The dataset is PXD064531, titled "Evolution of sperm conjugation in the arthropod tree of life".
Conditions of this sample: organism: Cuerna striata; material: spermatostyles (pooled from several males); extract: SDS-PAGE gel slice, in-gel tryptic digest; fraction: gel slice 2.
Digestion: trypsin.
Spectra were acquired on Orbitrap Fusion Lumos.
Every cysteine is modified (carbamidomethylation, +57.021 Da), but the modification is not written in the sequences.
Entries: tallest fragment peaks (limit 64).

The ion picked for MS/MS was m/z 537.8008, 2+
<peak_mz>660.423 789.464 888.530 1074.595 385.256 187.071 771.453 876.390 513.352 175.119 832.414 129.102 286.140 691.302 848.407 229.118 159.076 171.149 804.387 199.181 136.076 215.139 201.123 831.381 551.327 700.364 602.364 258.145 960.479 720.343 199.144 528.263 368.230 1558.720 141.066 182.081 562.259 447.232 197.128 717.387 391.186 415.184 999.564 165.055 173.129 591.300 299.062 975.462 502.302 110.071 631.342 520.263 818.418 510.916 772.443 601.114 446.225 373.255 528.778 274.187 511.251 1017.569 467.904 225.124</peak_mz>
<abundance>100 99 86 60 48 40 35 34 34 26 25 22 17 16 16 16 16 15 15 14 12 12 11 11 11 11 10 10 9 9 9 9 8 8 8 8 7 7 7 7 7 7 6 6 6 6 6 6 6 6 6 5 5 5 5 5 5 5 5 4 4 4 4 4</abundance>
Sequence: GEVEFKPIR
How sure: near certain, 99%
Runners-up: none found
Mods: none
Bonds covered: 7 of 8
Source protein: Biotin carboxylation domain-containing protein (g.39768, A0A1B6FNR2)
Location: 46-54
Observed mass: 1073.587 Da
Order taken from the database: P7-I8
What each peak is: 660.423 is y5, 789.464 is y6, 888.530 is y7, 1074.595 is parent, 385.256 is y3, 187.071 is b2, 771.453 is y6-H2O, 513.352 is y4, 175.119 is y1, 286.140 is b3, 229.118 is EV internal, 159.076 is a2, 201.123 is EV-CO internal, 258.145 is a3, 368.230 is y3-NH3, 415.184 is b4, 999.564 is y8-H2O, 772.443 is y6-NH3, 1017.569 is y8
Probable second peptide in the scan: LLQESIDEK, 2+, precursor 537.79. Ions: 391.186 is y3, 591.300 is y5, 720.343 is y6, 848.407 is y7